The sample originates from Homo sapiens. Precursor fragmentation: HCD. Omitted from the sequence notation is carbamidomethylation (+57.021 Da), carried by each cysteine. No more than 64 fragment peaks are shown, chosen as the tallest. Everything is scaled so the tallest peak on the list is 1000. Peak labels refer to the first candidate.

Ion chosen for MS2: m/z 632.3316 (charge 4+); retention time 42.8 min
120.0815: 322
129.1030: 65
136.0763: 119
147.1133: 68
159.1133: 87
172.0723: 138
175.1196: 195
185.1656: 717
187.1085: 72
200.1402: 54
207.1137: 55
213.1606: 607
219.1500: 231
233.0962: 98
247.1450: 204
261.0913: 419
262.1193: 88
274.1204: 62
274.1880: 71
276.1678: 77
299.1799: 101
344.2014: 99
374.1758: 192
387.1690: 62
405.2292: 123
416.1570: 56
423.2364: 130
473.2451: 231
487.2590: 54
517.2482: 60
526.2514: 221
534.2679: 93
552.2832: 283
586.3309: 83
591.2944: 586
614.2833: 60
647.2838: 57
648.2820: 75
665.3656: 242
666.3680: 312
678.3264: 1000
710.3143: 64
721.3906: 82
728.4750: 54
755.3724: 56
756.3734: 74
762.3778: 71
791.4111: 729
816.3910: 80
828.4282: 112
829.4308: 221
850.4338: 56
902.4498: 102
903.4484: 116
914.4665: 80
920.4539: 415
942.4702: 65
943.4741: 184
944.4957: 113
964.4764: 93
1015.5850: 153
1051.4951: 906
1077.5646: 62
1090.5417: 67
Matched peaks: 175.12 (y1), 274.19 (y2), 405.23 (y3), 534.27 (y4), 591.29 (y5), 678.33 (y6), 791.41 (y7), 920.45 (y8), 1051.50 (y9), 526.25 (y9++), 517.25 (y4-NH3), 902.45 (y8-H2O), 1090.54 (b11-NH3), 344.20 (int LVM), 374.18 (int MEL), 473.25 (int LVME), 903.45 (y8-H2O M+1)
Sequence: (ac)-GPQHPAAHGVLRLVMELSGEMVR
Match confidence: 0.90
Modifications: acetylation on the N-terminus
Molecular formula: C109H180N34O31S2
Error: -0.9 ppm
Matched intensity: 44%
Bond coverage: 9 of 22
Protein: NADH dehydrogenase [ubiquinone] iron-sulfur protein 2, mitochondrial (NDUFS2, O75306)
Position in protein: 85-107
Protein's organism: Homo sapiens
Measured neutral mass: 2525.297 Da